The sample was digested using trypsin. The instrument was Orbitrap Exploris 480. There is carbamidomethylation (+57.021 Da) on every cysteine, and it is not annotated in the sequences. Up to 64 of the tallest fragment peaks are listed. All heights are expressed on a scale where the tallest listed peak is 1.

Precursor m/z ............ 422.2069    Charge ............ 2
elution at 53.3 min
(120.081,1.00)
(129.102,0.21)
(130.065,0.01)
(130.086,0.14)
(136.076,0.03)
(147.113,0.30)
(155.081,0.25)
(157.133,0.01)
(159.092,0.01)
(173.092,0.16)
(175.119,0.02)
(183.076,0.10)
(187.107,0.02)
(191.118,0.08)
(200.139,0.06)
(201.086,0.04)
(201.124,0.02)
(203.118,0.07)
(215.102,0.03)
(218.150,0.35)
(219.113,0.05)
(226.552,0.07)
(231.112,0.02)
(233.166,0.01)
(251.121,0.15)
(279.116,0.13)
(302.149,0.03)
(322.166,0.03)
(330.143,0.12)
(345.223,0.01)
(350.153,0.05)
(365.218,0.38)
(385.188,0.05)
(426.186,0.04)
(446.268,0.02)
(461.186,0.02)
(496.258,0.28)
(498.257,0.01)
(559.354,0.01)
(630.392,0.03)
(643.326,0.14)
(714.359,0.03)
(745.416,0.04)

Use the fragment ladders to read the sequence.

The neutral mass calculated from the precursor m/z 422.2069 and charge 2+ is 842.399 Da.

Starting from water plus a proton (19.018), the y series reads from the C-terminus:
y1 147.113: +128.095 = K
y2 218.150: +71.037 = A
y3 365.218: +147.068 = F
y4 496.258: +131.040 = M
y5 643.326: +147.068 = F
y6 714.359: +71.033 = A
From the final y ion to the whole peptide (MH+): 129.05 = E

Result: EAFMFAK, 842.400 Da (calculated).

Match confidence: confident
Peak annotations: 120.08 is imm. F, 129.10 is y1-H2O, 130.09 is y1-NH3, 147.11 is y1, 173.09 is a2, 183.08 is b2-H2O, 191.12 is AF-CO internal, 200.14 is y2-H2O, 201.09 is b2, 201.12 is y2-NH3, 218.15 is y2, 219.11 is AF internal, 251.12 is FM-CO internal, 279.12 is FM internal, 322.17 is y5^2+, 330.14 is b3-H2O, 350.15 is AFM internal, 365.22 is y3, 426.19 is FMF internal, 461.19 is b4-H2O, 496.26 is y4, 643.33 is y5, 714.36 is y6